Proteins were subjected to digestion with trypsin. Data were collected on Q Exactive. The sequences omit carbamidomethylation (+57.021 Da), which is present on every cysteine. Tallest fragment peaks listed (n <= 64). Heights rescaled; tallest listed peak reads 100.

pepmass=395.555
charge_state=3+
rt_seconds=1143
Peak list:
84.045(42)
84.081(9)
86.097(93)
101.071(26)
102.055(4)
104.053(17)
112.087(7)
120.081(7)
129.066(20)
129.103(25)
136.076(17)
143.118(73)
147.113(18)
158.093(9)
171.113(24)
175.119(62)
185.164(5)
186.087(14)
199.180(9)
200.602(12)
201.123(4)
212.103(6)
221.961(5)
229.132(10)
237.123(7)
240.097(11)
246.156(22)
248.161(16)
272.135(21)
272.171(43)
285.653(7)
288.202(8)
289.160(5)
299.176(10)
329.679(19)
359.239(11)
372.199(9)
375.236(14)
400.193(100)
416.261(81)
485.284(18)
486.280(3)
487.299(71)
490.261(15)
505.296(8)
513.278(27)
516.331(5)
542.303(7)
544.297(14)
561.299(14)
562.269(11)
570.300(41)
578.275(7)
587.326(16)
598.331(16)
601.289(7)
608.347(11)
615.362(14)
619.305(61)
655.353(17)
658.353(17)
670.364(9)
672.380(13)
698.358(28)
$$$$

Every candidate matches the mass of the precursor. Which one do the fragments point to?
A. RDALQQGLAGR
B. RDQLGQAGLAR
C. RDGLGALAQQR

Option B. Compare the matched b and y ions: 3 for A, 14 for B and 5 for C.

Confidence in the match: 99%
Fragment annotation:
175.119 y1 +R
246.156 y2 +A
359.239 y3 +L
416.261 y4 +G
487.299 y5 +A
615.362 y6 +Q
672.380 y7 +G
272.135 b2 +RD
400.193 b3 +Q
200.602 b3^2
513.278 b4 +L
570.300 b5 +G
285.653 b5^2
698.358 b6 +Q
158.093 y1-17
229.132 y2-17
598.331 y6-17
655.353 y7-17
372.199 a3
485.284 a4
542.303 a5
670.364 a6
129.066 internal-AG
143.118 internal-LG-28
171.113 internal-LG
186.087 internal-GQ
84.045 immonium Q-17
86.097 immonium L/I
101.071 immonium Q
112.087 immonium R-17